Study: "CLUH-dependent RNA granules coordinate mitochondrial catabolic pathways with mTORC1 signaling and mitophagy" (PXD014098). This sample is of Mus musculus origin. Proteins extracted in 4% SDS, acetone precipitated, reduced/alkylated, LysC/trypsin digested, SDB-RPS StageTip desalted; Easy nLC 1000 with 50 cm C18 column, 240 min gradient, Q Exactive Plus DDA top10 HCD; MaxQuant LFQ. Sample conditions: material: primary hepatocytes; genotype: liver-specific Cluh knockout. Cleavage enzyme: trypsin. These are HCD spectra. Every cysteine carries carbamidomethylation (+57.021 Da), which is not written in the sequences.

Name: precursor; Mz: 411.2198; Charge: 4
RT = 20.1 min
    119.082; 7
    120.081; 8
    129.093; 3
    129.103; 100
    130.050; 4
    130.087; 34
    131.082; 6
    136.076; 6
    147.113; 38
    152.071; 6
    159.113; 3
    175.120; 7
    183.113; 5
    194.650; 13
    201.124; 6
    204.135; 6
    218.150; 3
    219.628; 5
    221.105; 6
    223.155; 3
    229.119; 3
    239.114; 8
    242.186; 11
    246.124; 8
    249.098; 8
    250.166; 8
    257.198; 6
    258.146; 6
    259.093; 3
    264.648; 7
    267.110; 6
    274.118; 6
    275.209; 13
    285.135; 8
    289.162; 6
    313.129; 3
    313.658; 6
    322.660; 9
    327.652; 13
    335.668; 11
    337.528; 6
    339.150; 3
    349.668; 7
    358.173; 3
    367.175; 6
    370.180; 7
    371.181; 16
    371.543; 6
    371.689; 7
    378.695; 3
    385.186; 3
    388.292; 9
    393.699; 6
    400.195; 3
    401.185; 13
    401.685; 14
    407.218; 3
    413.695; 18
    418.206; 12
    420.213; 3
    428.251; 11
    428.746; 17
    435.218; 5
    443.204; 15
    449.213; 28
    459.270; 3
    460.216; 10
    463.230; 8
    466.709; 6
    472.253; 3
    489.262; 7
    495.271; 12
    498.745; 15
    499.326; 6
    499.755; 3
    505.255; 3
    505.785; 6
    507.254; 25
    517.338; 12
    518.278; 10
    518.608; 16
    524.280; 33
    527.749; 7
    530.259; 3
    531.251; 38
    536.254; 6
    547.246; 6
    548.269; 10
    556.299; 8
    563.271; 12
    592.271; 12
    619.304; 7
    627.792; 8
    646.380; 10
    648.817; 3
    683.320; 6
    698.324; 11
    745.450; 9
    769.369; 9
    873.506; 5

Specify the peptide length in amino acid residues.
The peptide is 14 residues long.

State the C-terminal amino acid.
Lysine, symbol K.

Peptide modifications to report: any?
No, there is none to report.

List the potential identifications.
{"ASTRDTHQVEELKK": "very high, 99%"}

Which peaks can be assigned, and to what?
y1+ +K	147.113
y2+ +K	275.209
y3+ +L	388.292
y3++	194.650
y4+ +E	517.338
y5+ +E	646.380
y6+ +V	745.450
y7+ +Q	873.506
y8++ +H	505.785
y8+++	337.528
y12+++	495.271
y13+++ +S	524.280
b5+	531.251
b7+ +TH	769.369
b7++	385.186
b8++ +Q	449.213
b9++ +V	498.745
b10++ +E	563.271
b11++ +E	627.792
y1-H2O+	129.103
y1-NH3+	130.087
y2-H2O+	257.198
y4-H2O+	499.326
y4-H2O++	250.166
y7-H2O++	428.251
y7-NH3++	428.746
a2+	131.082
internal THQ	367.175
internal STRD	460.216

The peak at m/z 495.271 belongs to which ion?
The identity of the m/z 495.271 peak is y12+++: the last 12 residues (TRDTHQVEELKK), charge 3+.